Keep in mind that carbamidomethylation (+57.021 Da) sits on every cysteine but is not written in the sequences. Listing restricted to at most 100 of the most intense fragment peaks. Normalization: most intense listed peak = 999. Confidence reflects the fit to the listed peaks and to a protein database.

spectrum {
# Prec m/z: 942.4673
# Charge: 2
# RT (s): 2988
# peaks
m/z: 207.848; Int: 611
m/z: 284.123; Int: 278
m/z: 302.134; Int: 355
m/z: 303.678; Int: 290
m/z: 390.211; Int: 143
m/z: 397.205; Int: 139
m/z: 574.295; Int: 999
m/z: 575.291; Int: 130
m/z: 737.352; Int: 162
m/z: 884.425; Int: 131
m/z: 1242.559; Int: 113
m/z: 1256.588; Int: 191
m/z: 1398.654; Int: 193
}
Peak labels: 390.211 y3+, 574.295 y5+, 737.352 y6+, 884.425 y7+, 1242.559 y11+, 1398.654 y13+, 302.134 b3+, 284.123 b3-H2O+, 397.205 b4-H2O+
ID: ETALAGVDATAFYPSWGK
P(correct): 0.90
Mods: none
Chemical formula: C87H126N20O27
Precursor mass error: +5.3 ppm
Protein: Isoleucine--tRNA ligase (ileS, A0AAW3N1X9)
Residues: 451-468
Neutral mass: 1882.920 Da

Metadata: Biological source: Burkholderia sp. H5.7(2011). Two Burkholderia strains isolated from uranium-contaminated soil were grown in microcosms with or without uranyl nitrate to study how they cope with uranium stress. Cell proteomes from treated and untreated cultures at day 1, the time of maximum uranium depletion, were compared by label-free shotgun proteomics alongside genome sequencing. Proteins were cut into peptides with trypsin. Instrument for these spectra: Q Exactive.